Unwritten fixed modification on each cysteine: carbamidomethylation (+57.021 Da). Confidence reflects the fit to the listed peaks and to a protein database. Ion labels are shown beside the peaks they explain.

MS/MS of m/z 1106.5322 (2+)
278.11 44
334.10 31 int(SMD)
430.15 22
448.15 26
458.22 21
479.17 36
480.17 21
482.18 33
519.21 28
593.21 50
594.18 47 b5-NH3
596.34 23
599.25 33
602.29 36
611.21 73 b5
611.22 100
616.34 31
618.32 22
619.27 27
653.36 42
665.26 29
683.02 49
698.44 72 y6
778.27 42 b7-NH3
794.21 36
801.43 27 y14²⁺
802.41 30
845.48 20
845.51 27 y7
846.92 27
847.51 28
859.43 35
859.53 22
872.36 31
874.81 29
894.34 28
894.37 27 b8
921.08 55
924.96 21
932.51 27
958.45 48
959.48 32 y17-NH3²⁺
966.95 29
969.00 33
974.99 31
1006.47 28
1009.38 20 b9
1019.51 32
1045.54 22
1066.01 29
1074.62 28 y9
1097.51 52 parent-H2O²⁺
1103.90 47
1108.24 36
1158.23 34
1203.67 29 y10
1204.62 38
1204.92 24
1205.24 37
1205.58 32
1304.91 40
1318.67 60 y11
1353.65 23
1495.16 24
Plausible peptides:
  YNSMDPSVDETQFPELLVK, probability 90%
PTMs: none
Formula: C98H150N22O34S
Calculated monoisotopic mass: 2211.0406 Da
Precursor mass error: +4.2 ppm
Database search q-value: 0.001
From protein: Bifunctional purine biosynthesis protein PurH (NEF87_001437, A0ABY6HNS5)
Location: 202-220

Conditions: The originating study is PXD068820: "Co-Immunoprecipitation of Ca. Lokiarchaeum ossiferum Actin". Sample: Candidatus Lokiarchaeum ossiferum. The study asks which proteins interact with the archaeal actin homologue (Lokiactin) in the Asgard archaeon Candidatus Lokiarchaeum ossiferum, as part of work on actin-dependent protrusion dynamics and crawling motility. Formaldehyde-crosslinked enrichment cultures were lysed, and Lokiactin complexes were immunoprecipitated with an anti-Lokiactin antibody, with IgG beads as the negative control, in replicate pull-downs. The digesting enzyme was trypsin. Note that the instrument was timsTOF HT.